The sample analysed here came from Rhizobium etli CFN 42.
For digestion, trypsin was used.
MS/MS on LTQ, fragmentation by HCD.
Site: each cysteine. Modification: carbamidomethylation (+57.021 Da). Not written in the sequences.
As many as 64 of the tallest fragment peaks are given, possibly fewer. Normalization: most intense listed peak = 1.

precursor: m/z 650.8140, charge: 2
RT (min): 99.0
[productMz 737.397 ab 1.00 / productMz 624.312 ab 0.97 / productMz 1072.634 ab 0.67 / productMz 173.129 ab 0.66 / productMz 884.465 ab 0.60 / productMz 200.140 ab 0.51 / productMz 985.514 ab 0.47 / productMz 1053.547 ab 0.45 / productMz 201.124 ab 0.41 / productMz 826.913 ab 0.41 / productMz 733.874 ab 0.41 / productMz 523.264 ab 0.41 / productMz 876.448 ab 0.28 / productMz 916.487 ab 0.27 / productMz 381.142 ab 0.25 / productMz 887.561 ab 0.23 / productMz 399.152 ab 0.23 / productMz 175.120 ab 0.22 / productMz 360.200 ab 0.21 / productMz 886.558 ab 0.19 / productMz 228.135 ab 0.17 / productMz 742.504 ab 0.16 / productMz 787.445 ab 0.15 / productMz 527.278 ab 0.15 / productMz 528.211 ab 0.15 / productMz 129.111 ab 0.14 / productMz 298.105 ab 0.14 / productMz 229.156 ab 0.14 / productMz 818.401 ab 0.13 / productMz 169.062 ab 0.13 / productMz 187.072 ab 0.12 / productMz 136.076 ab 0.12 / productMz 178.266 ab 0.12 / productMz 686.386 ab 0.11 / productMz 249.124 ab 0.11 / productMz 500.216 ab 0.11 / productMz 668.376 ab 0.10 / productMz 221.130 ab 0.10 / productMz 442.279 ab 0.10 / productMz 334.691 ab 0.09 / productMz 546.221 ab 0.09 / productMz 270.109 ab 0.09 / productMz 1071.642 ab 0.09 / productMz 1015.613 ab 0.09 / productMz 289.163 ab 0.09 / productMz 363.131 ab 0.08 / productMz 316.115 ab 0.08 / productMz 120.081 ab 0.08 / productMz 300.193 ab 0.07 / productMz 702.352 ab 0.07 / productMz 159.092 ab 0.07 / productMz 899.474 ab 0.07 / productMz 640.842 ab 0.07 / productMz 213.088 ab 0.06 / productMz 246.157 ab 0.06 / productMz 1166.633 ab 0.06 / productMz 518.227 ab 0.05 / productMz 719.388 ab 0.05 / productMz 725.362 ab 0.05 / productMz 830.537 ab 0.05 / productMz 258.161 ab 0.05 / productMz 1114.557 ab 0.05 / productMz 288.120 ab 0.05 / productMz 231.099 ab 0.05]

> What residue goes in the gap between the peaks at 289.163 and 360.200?
A difference of 71.037 is observed; it matches alanine (A), residue mass 71.037.

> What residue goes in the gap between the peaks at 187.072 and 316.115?
Gap: 129.043 | Match: glutamate (E) | Residue mass: 129.043

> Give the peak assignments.
120.08 -> F immonium; 136.08 -> Y immonium; 169.06 -> b2-H2O; 175.12 -> y1; 187.07 -> b2; 288.12 -> a3; 289.16 -> y2; 298.11 -> b3-H2O; 316.12 -> b3; 360.20 -> y3; 399.15 -> b4-H2O; 523.26 -> y4; 546.22 -> b5-H2O; 624.31 -> y5; 719.39 -> y6-H2O; 737.40 -> y6; 884.47 -> y7; 985.51 -> y8; 1114.56 -> y9

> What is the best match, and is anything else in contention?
{"EGETFLTYANR": "99%"}